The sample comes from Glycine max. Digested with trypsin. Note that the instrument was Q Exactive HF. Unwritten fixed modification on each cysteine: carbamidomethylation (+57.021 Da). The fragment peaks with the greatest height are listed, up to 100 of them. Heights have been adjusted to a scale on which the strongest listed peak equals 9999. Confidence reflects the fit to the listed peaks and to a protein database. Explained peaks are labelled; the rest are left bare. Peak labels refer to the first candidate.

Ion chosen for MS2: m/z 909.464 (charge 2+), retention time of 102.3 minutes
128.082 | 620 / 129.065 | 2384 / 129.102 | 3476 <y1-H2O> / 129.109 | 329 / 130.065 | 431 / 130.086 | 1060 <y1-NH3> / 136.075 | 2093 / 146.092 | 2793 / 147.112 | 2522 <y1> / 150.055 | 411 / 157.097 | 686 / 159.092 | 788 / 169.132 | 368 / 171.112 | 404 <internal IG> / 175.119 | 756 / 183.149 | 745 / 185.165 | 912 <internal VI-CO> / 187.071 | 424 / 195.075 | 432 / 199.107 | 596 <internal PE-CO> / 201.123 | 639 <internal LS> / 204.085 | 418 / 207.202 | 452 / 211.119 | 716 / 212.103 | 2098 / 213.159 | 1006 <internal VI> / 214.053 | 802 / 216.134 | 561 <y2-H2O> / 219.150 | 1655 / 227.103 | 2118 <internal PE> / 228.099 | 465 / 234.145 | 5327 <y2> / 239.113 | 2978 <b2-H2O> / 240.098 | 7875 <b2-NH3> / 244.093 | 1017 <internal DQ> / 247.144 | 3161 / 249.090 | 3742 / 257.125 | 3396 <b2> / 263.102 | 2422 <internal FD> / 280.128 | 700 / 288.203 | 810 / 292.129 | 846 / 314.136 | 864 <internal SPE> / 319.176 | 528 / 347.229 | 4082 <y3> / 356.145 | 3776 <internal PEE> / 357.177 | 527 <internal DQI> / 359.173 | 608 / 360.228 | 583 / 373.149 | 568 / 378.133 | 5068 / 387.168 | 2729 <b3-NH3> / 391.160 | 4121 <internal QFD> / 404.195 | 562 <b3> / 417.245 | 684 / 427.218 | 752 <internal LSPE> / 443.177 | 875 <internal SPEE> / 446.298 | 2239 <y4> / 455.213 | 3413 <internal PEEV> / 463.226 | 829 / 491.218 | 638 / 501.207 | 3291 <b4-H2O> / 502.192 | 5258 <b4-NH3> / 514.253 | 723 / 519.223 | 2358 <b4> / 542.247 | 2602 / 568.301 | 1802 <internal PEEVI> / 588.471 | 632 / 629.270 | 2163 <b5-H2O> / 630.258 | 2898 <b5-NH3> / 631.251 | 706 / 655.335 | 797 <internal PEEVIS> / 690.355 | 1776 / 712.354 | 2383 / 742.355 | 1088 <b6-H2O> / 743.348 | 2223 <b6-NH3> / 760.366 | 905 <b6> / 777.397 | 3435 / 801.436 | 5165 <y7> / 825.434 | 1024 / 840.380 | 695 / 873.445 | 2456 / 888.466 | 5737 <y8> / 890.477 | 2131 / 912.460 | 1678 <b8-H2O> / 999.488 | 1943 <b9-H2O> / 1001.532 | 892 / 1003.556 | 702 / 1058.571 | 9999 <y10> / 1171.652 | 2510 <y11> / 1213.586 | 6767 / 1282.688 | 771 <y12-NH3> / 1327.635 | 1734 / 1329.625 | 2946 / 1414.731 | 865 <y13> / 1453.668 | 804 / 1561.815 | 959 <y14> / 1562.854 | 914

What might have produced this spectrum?
QQFDQIGLSPEEVISK
Match confidence: 0.99

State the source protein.
Protein TIC 40, chloroplastic (LOC100790904, K7MPZ2), residues 361 to 376 (not unique: other genes encoding it, 1).

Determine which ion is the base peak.
m/z 1058.571 represents y10, namely the last 10 residues (GLSPEEVISK), charge 1+.

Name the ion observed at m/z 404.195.
What appears at m/z 404.195 is b3, namely the first 3 residues (QQF), charge 1+.